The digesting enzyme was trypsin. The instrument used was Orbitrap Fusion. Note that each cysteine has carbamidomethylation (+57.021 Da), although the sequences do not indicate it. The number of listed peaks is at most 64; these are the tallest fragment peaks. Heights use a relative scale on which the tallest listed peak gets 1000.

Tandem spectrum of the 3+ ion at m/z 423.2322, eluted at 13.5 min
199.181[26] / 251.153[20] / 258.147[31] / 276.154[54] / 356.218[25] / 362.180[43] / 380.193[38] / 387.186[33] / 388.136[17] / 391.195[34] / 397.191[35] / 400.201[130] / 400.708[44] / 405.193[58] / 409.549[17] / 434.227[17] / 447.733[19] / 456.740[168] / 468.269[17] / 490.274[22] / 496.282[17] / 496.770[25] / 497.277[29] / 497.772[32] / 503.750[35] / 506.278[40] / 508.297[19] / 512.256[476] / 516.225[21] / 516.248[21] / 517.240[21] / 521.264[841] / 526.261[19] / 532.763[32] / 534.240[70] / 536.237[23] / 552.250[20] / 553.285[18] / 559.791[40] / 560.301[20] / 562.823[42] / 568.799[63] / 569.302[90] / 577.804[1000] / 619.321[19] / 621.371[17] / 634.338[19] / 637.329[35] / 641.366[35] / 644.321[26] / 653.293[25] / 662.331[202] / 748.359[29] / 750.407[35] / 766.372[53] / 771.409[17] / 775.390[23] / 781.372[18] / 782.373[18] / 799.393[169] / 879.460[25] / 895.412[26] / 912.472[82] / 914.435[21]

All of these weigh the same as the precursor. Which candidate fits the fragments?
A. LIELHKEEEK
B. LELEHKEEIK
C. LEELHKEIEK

A fits best. Matched b and y fragment ions: 12 for A, 6 for B and 5 for C.

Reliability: 99%
Labelled peaks:
199.181,a2
258.147,y2-H2O
276.154,y2
356.218,b3
362.180,ELH-H2O internal
380.193,ELH internal
387.186,y3-H2O
388.136,EEE internal
391.195,y6-H2O^2
400.201,y6^2
405.193,y3
447.733,y7-H2O^2
456.740,y7^2
496.770,b8^2
512.256,y8-H2O^2
516.225,y4-H2O
521.264,y8^2
534.240,y4
568.799,y9-H2O^2
577.804,y9^2
644.321,y5-H2O
662.331,y5
781.372,y6-H2O
782.373,y6-NH3
799.393,y6
912.472,y7